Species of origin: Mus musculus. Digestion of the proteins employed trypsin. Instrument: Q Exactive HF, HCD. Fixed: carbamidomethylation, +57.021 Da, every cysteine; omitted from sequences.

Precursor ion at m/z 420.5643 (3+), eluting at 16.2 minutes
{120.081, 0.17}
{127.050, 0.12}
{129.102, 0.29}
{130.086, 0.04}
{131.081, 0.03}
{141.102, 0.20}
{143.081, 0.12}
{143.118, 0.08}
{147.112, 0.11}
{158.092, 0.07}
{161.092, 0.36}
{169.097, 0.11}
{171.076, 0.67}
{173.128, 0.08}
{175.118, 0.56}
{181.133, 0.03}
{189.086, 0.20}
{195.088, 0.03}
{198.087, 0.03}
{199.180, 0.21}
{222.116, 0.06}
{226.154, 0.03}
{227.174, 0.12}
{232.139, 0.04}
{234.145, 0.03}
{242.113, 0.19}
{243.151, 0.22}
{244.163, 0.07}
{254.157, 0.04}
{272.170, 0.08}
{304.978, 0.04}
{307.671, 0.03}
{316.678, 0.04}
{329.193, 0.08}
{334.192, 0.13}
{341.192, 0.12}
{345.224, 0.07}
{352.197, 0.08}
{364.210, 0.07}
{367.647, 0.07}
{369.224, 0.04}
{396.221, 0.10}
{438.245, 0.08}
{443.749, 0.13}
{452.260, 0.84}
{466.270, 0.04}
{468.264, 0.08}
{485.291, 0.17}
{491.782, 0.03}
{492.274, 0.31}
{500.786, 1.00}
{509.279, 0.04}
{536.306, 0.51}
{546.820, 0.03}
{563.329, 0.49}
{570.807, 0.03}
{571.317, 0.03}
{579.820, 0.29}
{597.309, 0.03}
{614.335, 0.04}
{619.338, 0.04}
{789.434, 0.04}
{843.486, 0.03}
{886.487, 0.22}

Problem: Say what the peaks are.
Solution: internal AP-CO (141.102) | y1-NH3 (158.092) | a2 (161.092) | internal AP (169.097) | b2-H2O (171.076) | y1 (175.118) | b2 (189.086) | b3-H2O (242.113) | y2 (272.170) | y9 3+ (334.192) | internal PSR (341.192) | y3-NH3 (352.197) | y3 (369.224) | internal PPSR (438.245) | y8-NH3 2+ (443.749) | y8 2+ (452.260) | y4 (466.270) | y9-H2O 2+ (491.782) | y9-NH3 2+ (492.274) | y9 2+ (500.786) | y10 2+ (536.306) | y5 (563.329) | y11 2+ (579.820) | y7-NH3 (789.434) | y8-NH3 (886.487)

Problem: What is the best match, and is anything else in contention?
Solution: TSAPPSRPPPPR
Probability: 0.99